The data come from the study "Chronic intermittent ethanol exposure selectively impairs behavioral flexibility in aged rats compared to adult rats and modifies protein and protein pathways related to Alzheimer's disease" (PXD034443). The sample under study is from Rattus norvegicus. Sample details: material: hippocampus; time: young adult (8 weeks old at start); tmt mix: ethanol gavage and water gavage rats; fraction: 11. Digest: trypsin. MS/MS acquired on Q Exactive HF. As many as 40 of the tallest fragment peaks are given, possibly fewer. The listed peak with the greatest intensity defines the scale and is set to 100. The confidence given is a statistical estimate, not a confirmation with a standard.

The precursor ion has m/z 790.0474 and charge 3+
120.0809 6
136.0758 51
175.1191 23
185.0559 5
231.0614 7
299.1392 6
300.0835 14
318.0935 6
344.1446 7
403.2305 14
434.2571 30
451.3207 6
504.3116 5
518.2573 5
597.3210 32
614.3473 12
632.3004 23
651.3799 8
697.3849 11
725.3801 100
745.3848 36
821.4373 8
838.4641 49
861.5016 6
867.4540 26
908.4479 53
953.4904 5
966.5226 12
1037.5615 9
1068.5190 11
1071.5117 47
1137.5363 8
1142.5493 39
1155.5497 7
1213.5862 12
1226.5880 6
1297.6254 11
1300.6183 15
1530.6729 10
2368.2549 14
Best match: [TMTpro]-EYQLN[Deamidated]DSAAYYLNDLDR
Certainty: secure
Modifications: a TMTpro tag on the N-terminus and deamidation on N5
Molecular formula: C98[13C]7H155N23[15N]2O37
Theoretical neutral mass: 2367.1191 Da
Error: +0.5 ppm
Observed mass: 2367.120 Da
Order taken from the database: L15-D16
Identified fragments:
120.0809 6 ?
136.0758 51 imm(Y)
175.1191 23 y1
185.0559 5 ?
231.0614 7 internal N[Deamidated]D
299.1392 6 ?
300.0835 14 internal N[Deamidated]DS-H2O
318.0935 6 internal N[Deamidated]DS
344.1446 7 internal LN[Deamidated]D
403.2305 14 y3
434.2571 30 b1
451.3207 6 ?
504.3116 5 ?
518.2573 5 y4
597.3210 32 b2
614.3473 12 ?
632.3004 23 y5
651.3799 8 ?
697.3849 11 a3
725.3801 100 b3
745.3848 36 y6
821.4373 8 b4-NH3
838.4641 49 b4
861.5016 6 ?
867.4540 26 ?
908.4479 53 y7
953.4904 5 b5
966.5226 12 ?
1037.5615 9 ?
1068.5190 11 b6
1071.5117 47 y8
1137.5363 8 b7-H2O
1142.5493 39 y9
1155.5497 7 b7
1213.5862 12 y10
1226.5880 6 b8
1297.6254 11 b9
1300.6183 15 y11
1530.6729 10 y13
2368.2549 14 ?